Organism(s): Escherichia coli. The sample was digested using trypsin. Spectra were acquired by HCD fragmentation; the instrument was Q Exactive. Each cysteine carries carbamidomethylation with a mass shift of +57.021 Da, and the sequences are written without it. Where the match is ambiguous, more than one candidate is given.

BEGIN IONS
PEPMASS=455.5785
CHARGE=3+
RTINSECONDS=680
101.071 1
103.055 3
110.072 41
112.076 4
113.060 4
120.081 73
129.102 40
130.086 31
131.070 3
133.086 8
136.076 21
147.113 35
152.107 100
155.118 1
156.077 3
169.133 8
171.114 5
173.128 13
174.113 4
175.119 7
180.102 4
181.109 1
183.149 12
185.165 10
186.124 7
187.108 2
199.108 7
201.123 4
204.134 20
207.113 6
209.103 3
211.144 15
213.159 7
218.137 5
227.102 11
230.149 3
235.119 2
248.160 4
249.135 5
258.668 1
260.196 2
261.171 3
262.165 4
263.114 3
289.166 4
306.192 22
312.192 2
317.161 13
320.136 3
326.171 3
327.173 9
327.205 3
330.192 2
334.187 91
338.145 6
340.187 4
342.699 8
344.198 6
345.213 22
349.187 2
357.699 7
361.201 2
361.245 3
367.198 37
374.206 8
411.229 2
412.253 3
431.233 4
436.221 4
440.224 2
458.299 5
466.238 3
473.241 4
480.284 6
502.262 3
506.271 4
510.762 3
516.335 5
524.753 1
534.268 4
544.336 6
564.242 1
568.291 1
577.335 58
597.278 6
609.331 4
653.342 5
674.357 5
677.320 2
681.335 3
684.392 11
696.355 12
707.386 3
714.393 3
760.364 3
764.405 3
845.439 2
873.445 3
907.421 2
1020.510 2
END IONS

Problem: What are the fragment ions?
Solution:
147.113  y(1)
248.160  y(2)
345.213  y(3)
458.299  y(4)
684.392  y(6)
342.699  y(6)²⁺
411.229  y(7)²⁺
609.331  y(10)²⁺
344.198  b(2)
473.241  b(3)
681.335  b(5)
907.421  b(7)
1020.510  b(8)
510.762  b(8)²⁺
129.102  y(1)-H2O
130.086  y(1)-NH3
230.149  y(2)-H2O
327.205  y(3)-H2O
334.187  y(6)-NH3²⁺
502.262  y(9)-H2O²⁺
327.173  b(2)-NH3
653.342  a(5)
312.192  int(IPT)
320.136  int(EAH-H2O)
338.145  int(EAH)
340.187  int(PEI)
534.268  int(K(+68.03)EAH)
110.072  Imm-H
120.081  Imm-F

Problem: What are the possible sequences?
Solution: FK(+68.03)EAHPEIPTK
Probability: 99%

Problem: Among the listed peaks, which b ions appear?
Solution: b2, b3, b5, b7 and b8.

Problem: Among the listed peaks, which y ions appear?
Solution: y1, y2, y3, y4, y6, y7 and y10.

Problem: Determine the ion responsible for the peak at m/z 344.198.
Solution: That's b(2) at m/z 344.198, in other words the first 2 residues (FK), charge 1+.